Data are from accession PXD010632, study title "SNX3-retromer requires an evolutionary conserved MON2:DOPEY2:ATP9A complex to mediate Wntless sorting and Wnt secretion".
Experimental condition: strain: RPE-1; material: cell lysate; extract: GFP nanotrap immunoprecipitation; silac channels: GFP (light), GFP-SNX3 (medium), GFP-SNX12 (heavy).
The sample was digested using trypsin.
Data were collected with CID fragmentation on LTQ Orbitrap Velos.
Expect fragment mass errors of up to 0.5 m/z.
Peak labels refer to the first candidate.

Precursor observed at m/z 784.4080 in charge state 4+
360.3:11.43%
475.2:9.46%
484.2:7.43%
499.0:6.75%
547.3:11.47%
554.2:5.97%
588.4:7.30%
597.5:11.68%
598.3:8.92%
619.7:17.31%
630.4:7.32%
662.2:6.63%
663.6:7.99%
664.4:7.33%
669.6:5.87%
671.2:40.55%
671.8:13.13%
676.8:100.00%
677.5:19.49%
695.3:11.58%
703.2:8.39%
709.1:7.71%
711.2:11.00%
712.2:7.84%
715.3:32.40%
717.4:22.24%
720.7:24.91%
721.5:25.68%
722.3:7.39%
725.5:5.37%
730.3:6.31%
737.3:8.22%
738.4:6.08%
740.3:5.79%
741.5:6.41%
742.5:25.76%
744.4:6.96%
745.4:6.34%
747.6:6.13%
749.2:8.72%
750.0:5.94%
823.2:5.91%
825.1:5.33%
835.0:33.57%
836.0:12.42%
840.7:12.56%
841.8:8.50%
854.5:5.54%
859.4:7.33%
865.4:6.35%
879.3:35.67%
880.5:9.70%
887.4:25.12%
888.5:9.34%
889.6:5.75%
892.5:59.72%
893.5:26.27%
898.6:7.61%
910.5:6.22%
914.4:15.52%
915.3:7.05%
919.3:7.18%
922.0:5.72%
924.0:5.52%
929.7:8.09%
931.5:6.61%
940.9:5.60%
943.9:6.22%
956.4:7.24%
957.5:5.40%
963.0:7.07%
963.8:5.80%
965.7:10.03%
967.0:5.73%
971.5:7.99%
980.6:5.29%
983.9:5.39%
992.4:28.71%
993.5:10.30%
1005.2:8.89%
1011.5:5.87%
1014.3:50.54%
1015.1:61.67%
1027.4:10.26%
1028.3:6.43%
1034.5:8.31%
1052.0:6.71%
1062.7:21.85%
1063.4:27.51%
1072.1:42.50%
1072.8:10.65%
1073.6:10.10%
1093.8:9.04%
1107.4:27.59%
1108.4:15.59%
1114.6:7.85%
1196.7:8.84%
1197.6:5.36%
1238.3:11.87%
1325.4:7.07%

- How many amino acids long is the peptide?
  It has 27 residues.

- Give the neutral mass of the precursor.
  That works out to 3133.603 Da: (m/z − 1.00728) × 4.

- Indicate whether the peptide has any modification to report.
  Yes. Modification list: a heavy SILAC label on R27.

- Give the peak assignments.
  859.4 = y7, 547.3 = y9^2+ +PH, 835.0 = y14^2+, 892.5 = y15^2+ +D, 965.7 = y16^2+ +F, 1014.3 = y17^2+ +P, 1072.1 = y18^2+ +D, 715.3 = y18^3+, 695.3 = b6, 879.3 = b8 +AL, 992.4 = b9 +I, 1107.4 = b10 +D, 676.8 = y17^3+ or b12^2+, 880.5 = b8 isotope, 993.5 = b9 isotope, 1108.4 = b10 isotope

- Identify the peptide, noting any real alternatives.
  VTDHLEALIDPFDLDVFTPHLNSNLHR[+6.0201]
Assignment confidence: very strong, 99%

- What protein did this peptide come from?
  Conserved oligomeric Golgi complex subunit 1 (COG1, Q8WTW3), residues 841 to 867.

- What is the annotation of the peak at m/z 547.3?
  The ion observed at m/z 547.3 is y9^2+. It represents the last 9 residues (PHLNSNLHR), charge 2+.

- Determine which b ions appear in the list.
  b6, b8, b9 and b10.